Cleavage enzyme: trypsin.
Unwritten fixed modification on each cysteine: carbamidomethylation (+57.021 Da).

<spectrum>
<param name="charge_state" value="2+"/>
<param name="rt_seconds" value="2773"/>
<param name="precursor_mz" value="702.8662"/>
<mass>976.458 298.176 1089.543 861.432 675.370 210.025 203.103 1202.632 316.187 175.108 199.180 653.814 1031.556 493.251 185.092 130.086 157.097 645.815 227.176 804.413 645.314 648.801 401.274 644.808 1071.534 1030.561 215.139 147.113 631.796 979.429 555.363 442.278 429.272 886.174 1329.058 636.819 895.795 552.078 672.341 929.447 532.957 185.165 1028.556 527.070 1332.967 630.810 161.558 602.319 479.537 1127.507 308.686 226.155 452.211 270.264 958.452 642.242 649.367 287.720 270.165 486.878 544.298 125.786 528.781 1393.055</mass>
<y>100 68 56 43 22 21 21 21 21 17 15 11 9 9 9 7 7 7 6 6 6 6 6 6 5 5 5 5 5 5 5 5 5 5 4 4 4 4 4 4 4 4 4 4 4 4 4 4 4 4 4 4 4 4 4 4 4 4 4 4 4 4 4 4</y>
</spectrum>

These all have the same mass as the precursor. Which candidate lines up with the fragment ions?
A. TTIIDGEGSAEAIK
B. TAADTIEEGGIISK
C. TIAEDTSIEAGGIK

The answer is A. How many b and y ions match? 11 for A, 1 for B and 2 for C.

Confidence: confident, 99%
Fragment annotation: 976.46 is y(10), 298.18 is b(3)-H2O, 1089.54 is y(11), 861.43 is y(9), 675.37 is y(7), 203.10 is b(2), 1202.63 is y(12), 316.19 is b(3), 175.11 is a(2), 199.18 is internal-II-CO, 185.09 is b(2)-H2O, 130.09 is y(1)-NH3, 227.18 is internal-II, 804.41 is y(8), 401.27 is a(4), 1071.53 is y(11)-H2O, 215.14 is internal-TI, 147.11 is y(1), 429.27 is b(4), 958.45 is y(10)-H2O, 544.30 is b(5)